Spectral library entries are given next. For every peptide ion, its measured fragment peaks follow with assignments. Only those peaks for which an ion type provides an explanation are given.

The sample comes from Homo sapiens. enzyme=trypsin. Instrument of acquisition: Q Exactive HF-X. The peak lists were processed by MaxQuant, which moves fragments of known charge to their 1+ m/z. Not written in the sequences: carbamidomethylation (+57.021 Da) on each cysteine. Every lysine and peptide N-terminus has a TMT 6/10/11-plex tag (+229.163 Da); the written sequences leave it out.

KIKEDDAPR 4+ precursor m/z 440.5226
175.119 = 25.27 y1
230.171 = 100.00 tag ion
255.146 = 13.44 y2-17
343.210 = 41.39 y3
458.237 = 13.24 y4
559.435 = 10.77 a1
587.430 = 8.24 b1
1301.843 = 18.29 b5
1416.871 = 66.10 b6
ID confidence: secure

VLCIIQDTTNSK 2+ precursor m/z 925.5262
230.171 = 100.00 tag ion
274.123 = 5.90 int LC
301.244 = 24.88 a1
329.240 = 42.82 b1
376.276 = 21.74 y1
442.324 = 21.41 b2
463.309 = 11.63 y2
574.360 = 7.33 a3
577.352 = 9.03 y3
602.355 = 31.64 b3
678.400 = 7.73 y4
687.444 = 6.50 a4
715.439 = 18.98 b4
779.448 = 17.99 y5
828.523 = 11.68 b5
894.474 = 9.53 y6
1005.511 = 4.43 y7-17
1022.534 = 10.23 y7
1071.610 = 9.93 b7
1135.619 = 11.44 y8
1248.701 = 4.23 y9
1408.730 = 5.30 y10
ID confidence: secure

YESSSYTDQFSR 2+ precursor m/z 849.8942
101.071 = 5.87 immonium Q
112.087 = 6.37 immonium R-17
120.081 = 15.54 immonium F
136.076 = 20.23 immonium Y
158.093 = 11.47 y1-17
175.119 = 32.62 y1
230.171 = 71.68 tag ion
244.094 = 6.29 int DQ
245.125 = 11.85 y2-17
262.152 = 6.78 y2
345.140 = 6.31 int TDQ
365.240 = 16.26 a1
392.194 = 5.77 y3-17
393.234 = 22.38 b1
494.283 = 8.48 a2
519.269 = 9.13 y4-18
520.251 = 5.96 y4-17
522.278 = 21.78 b2
537.280 = 70.80 y4
609.310 = 9.40 b3
696.342 = 9.47 b4
765.364 = 9.16 b5-18
783.375 = 18.65 b5
928.428 = 5.70 b6-18
946.439 = 11.25 b6
1047.486 = 7.92 b7
1090.477 = 5.25 y9
1162.514 = 25.66 b8
1177.516 = 13.95 y10
1290.572 = 6.21 b9
1306.558 = 10.55 y11
1698.787 = 100.00 precursor
ID confidence: secure

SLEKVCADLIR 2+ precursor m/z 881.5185
175.119 = 23.68 y1
230.171 = 20.78 tag ion
271.177 = 1.99 y2-17
288.204 = 2.09 y2
289.208 = 2.66 a1
317.203 = 6.69 b1
401.288 = 33.11 y3
430.288 = 2.96 b2
516.315 = 1.77 y4
559.331 = 4.73 b3
747.384 = 2.70 y6
846.453 = 2.56 y7
872.516 = 2.86 precursor-18^2
916.589 = 5.09 b4
987.664 = 1.73 a5
1015.658 = 3.65 b5
1175.690 = 3.23 b6
1203.713 = 6.77 y8
1246.727 = 2.06 b7
1332.754 = 3.59 y9
1361.754 = 40.31 b8
1445.839 = 5.92 y10
1474.839 = 10.68 b9
1587.923 = 4.49 b10
1762.036 = 100.00 precursor
ID confidence: secure